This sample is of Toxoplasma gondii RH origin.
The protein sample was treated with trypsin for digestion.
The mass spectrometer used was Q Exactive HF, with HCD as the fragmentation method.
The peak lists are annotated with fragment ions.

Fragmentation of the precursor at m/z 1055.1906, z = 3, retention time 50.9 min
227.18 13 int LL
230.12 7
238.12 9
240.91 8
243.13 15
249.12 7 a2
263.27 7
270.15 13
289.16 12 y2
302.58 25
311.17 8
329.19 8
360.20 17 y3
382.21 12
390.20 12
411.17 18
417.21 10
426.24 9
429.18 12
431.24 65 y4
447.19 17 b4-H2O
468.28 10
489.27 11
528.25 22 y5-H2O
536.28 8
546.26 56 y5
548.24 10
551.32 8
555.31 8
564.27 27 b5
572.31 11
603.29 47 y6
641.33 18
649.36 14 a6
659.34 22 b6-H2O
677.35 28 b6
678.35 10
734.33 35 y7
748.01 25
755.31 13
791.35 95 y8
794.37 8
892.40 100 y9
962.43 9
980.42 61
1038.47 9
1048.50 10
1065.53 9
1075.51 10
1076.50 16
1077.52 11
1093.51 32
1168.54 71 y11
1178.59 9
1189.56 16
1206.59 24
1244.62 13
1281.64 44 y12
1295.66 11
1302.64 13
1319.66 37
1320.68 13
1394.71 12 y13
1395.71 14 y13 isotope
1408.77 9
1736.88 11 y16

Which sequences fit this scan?
EFSTVLPQGPANWNDLLLLYTGMGDAANR
Reliability: 99%

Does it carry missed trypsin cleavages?
None were missed.

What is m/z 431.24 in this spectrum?
The ion y4 gives the peak at m/z 431.24; it corresponds to the last 4 residues (AANR), charge 1+.

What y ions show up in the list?
y2, y3, y4, y5, y6, y7, y8, y9, y11, y12, y13 and y16.